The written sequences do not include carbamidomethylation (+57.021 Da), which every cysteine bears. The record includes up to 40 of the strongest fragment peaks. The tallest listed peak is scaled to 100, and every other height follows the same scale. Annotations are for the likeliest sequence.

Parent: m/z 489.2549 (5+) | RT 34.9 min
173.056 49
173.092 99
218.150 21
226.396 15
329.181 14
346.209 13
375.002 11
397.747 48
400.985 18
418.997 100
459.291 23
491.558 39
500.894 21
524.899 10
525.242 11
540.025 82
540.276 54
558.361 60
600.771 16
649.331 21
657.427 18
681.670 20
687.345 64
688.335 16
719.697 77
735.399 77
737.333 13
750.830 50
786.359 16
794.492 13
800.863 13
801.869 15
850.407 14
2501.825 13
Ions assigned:
| m/z | ion |
|---|---|
| 173.092 | b2 |
| 218.150 | y2 |
| 329.181 | y3-17 |
| 346.209 | y3 |
| 397.747 | y7^2+ |
| 459.291 | y4 |
| 558.361 | y5 |
| 649.331 | y16^3+ |
| 657.427 | y6 |
| 687.345 | y17^3+ |
| 719.697 | y18^3+ |
| 794.492 | y7 |
Peptide call: TALPNMDREAKEEYHVVIQAK
Estimated confidence: 99%
Formula: C106H172N30O34S
Theoretical neutral mass: 2441.2373 Da
Error: +0.3 ppm
Explained intensity: 41%
Bonds covered: 10 of 20
Protein match: Cadherin-11 (CDH11, P55287)
Organism: Homo sapiens

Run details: The sample was sourced from Homo sapiens. The sample: strain: primary adipose-derived stem cells; medium: StemPro E8 serum- and albumin-free medium; time: 24 h preconditioning; method: nanoUPLC C18 reversed phase, Q Exactive Plus, positive mode, label-free. Enzymatic digestion was performed using trypsin. Fragmentation = HCD.